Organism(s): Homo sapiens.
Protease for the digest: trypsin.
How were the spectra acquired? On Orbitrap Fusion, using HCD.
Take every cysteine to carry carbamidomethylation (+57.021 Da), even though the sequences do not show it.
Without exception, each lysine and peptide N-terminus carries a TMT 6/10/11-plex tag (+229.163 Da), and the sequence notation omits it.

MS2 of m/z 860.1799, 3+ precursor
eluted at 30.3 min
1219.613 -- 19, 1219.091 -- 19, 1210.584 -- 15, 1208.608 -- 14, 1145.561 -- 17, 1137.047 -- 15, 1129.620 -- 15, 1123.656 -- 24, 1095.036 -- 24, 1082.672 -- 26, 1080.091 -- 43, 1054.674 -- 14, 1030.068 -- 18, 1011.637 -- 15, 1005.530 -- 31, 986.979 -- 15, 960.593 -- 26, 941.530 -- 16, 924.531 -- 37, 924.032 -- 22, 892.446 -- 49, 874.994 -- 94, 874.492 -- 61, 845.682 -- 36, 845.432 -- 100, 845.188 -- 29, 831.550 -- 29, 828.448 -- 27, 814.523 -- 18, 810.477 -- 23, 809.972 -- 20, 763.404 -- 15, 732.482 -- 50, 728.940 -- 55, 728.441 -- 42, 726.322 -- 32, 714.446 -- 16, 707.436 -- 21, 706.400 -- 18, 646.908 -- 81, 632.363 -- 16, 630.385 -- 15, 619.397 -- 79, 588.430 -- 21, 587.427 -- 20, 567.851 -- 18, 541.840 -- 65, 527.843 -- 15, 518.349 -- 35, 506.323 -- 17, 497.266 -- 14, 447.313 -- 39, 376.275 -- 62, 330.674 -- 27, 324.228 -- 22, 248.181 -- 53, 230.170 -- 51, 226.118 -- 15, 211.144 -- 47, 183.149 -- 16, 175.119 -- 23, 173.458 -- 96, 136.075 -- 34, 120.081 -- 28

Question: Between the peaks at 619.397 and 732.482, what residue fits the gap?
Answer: The residue mass of leucine or isoleucine (L/I) is 113.084, which matches the gap of 113.085.

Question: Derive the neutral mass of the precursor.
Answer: Neutral mass: 2577.518 Da; formula: (m/z − 1.00728) × 3.

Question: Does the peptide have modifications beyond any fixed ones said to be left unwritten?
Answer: None to report.

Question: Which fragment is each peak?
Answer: {"y1 +K": 376.275, "y2 +A": 447.313, "y3 +A": 518.349, "y4 +T": 619.397, "y5 +L": 732.482, "y6 +V": 831.550, "y7 +E": 960.593, "y8 +Y": 1123.656, "b1 +K": 587.427, "b6": 1011.637, "b6^2": 506.323, "b7 +A": 1082.672, "b7^2": 541.840, "b9^2 +PL": 646.908, "b10^2 +Y": 728.441, "b11^2 +Y": 809.972, "b12^2 +E": 874.492, "b13^2 +V": 924.032, "y6-NH3": 814.523, "a7": 1054.674, "Y immonium": 136.075, "tag ion": 230.170, "b10^2 M+1": 728.940, "b11^2 M+1": 810.477, "b12^2 M+1": 874.994, "b13^2 M+1": 924.531}

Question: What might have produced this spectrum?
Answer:
- KPVGGNAPLYYEVLTAAK	99%

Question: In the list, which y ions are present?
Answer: y1, y2, y3, y4, y5, y6, y7 and y8.

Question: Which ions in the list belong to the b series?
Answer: b1, b6, b7, b9, b10, b11, b12 and b13.

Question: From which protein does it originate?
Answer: Sperm-associated antigen 17 (SPAG17, Q6Q759), residues 94 to 111.